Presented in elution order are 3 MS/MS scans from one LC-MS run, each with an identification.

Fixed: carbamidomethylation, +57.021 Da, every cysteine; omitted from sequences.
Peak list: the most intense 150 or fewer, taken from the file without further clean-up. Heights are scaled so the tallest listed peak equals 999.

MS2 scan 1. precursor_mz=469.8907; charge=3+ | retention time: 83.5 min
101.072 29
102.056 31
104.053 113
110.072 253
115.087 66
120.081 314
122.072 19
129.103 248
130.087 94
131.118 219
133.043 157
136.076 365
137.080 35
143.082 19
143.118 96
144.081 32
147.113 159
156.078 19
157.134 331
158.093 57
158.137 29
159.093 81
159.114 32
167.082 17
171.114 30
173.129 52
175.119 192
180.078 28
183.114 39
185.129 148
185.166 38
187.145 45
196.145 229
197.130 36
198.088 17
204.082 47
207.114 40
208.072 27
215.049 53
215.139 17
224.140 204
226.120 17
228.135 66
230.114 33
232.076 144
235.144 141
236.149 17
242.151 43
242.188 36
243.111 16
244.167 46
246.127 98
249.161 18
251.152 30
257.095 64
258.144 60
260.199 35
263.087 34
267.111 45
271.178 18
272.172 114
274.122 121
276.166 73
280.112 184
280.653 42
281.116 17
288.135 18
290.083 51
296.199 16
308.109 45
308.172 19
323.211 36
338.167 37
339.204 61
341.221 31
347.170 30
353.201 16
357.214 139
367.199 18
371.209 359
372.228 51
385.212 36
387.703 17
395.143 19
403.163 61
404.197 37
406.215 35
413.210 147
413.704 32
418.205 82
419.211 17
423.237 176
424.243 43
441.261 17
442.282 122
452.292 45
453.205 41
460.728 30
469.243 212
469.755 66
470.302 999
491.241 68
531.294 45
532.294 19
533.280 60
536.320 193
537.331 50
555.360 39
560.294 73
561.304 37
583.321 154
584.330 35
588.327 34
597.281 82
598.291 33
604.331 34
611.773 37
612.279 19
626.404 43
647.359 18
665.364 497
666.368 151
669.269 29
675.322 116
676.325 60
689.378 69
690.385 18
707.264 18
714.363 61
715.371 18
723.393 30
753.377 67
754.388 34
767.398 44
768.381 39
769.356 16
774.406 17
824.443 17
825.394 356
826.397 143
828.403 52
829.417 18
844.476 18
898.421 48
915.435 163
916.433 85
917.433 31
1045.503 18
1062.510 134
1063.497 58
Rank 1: IACFSNMGLHEK at M+1 [secure]
Share of listed intensity explained: 25%
Bonds covered: 8 of 11
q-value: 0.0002
Species: Gallus gallus
Peak annotations: 102.056 -> immonium E; 104.053 -> immonium M; 110.072 -> immonium H; 120.081 -> immonium F; 129.103 -> y(1)-H2O; 130.087 -> y(1)-NH3; 133.043 -> immonium C(cam); 147.113 -> y(1); 157.134 -> a(2); 158.137 -> a(2) M+1; 185.129 -> b(2); 207.114 -> y(3)^2; 258.144 -> y(2)-H2O; 308.172 -> internal GLH; 395.143 -> internal CFS; 413.210 -> y(3); 583.321 -> y(5); 584.330 -> y(5) M+1; 611.773 -> y(10)^2; 612.279 -> y(10)^2 M+1; 714.363 -> y(6); 715.371 -> y(6) M+1; 828.403 -> y(7); 898.421 -> y(8)-NH3; 915.435 -> y(8); 916.433 -> y(8) M+1; 917.433 -> y(8) M+2; 1062.510 -> y(9)

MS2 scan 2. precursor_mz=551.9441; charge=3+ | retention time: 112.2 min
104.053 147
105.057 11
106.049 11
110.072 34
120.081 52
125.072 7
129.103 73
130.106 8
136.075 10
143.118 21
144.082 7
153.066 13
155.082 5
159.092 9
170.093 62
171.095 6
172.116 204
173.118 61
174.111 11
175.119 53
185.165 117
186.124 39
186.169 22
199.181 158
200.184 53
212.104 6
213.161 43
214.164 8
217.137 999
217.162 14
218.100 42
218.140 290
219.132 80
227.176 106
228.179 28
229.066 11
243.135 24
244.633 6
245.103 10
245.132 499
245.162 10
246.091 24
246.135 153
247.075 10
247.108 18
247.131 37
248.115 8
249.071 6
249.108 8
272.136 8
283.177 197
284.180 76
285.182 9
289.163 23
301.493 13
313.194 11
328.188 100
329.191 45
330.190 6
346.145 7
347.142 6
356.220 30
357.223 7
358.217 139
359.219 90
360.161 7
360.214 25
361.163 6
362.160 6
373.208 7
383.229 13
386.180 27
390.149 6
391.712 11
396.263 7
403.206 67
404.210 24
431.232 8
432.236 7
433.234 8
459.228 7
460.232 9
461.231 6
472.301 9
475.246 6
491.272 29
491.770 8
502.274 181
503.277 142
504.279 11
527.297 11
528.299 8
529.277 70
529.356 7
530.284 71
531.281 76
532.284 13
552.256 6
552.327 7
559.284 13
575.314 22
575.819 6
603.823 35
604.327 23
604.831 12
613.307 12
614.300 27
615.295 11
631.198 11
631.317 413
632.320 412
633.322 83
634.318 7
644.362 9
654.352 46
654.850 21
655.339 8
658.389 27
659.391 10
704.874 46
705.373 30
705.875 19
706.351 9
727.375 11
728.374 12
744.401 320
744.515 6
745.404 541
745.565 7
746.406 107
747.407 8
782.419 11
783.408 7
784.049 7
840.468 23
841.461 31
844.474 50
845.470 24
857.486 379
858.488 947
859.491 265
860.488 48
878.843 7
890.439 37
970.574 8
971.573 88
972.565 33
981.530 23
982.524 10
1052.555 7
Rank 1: NMTTGPAHWELLQR [probable]
Share of listed intensity explained: 8%
Bonds covered: 10 of 13
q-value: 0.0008
Peak annotations: 104.053 -> immonium M; 105.057 -> immonium M M+1; 110.072 -> immonium H; 159.092 -> immonium W; 175.119 -> y(1); 218.100 -> a(2); 229.066 -> b(2)-NH3; 246.091 -> b(2); 347.142 -> b(3); 491.272 -> y(7)^2; 491.770 -> y(7)^2 M+1; 529.356 -> y(4); 575.314 -> y(9)^2; 575.819 -> y(9)^2 M+1; 603.823 -> y(10)^2; 604.327 -> y(10)^2 M+1; 604.831 -> y(10)^2 M+2; 654.352 -> y(11)^2; 654.850 -> y(11)^2 M+1; 658.389 -> y(5); 659.391 -> y(5) M+1; 704.874 -> y(12)^2; 705.373 -> y(12)^2 M+1; 705.875 -> y(12)^2 M+2; 844.474 -> y(6); 981.530 -> y(7); 1052.555 -> y(8)

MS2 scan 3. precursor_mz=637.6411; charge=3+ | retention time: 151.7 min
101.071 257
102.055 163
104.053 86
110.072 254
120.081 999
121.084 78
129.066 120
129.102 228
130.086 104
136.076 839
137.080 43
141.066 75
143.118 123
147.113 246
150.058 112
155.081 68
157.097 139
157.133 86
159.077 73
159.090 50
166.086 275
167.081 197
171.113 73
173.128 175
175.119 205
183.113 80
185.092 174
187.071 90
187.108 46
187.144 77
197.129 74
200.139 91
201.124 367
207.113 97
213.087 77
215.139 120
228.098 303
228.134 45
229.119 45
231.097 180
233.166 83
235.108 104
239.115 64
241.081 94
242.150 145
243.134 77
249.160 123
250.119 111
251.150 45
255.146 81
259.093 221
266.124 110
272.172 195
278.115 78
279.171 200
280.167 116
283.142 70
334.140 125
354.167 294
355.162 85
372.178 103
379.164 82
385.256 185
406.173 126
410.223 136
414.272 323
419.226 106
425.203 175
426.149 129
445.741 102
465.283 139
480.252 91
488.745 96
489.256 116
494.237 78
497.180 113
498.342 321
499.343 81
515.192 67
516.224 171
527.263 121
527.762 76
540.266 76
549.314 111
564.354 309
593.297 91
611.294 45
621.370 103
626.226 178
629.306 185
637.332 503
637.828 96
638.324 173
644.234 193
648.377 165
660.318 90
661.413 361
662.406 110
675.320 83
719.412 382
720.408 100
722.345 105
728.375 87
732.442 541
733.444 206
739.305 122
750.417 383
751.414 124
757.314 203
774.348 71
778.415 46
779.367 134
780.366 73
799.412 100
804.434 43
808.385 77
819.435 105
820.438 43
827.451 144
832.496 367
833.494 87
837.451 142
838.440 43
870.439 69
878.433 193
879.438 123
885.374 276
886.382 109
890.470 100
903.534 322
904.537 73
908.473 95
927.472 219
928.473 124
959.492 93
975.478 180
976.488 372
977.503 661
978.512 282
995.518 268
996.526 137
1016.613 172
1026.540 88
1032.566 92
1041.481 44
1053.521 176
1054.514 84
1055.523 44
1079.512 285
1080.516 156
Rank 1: EPGCAELQVGAAVLHQTM [probable]
Share of listed intensity explained: 14%
Bonds covered: 11 of 17
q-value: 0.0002
Species: Gallus gallus
Peak annotations: 101.071 -> immonium Q; 102.055 -> a(1); 104.053 -> immonium M; 110.072 -> immonium H; 150.058 -> y(1); 379.164 -> y(3); 497.180 -> b(5)-H2O; 515.192 -> b(5); 516.224 -> y(4); 611.294 -> y(5)-H2O; 626.226 -> b(6)-H2O; 629.306 -> y(5); 644.234 -> b(6); 728.375 -> y(6); 739.305 -> b(7)-H2O; 757.314 -> b(7); 799.412 -> y(7); 885.374 -> b(8); 886.382 -> b(8) M+1; 927.472 -> y(9); 928.473 -> y(9) M+1; 1026.540 -> y(10)

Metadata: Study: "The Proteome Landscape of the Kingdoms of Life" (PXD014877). Sample details: organism: Gallus gallus; fraction: high-pH fraction 7. Protein digestion was performed with trypsin. MS instrument: Q Exactive | fragmentation: HCD.